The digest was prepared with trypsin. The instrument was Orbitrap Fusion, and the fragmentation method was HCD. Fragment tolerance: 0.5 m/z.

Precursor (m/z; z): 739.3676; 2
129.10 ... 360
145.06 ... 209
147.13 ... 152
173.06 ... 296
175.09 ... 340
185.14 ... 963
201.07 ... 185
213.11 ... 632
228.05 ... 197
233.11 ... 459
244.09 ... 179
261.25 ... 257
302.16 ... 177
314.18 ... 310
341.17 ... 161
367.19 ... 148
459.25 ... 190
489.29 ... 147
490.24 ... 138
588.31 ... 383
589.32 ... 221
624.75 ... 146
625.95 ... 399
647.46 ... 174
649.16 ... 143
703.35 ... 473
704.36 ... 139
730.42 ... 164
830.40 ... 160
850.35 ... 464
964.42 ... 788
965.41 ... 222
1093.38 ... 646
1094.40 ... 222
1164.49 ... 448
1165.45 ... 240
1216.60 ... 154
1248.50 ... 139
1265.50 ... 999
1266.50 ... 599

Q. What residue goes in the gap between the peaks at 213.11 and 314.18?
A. They sit 101.07 apart, and that matches threonine (T) (residue mass 101.05).

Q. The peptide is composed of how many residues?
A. Residues: 13.

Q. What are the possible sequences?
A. LVTAENFDENAVR (prob. 99%)

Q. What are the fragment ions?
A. 175.09: y1, 185.14: a2, 213.11: b2, 314.18: b3, 367.19: b4-H2O, 459.25: y4, 588.31: y5, 703.35: y6, 704.36: y6 isotope, 730.42: precursor-H2O++, 850.35: y7, 964.42: y8, 965.41: y8 isotope, 1093.38: y9, 1094.40: y9 isotope, 1164.49: y10, 1165.45: y10 isotope, 1248.50: y11-NH3, 1265.50: y11, 1266.50: y11 isotope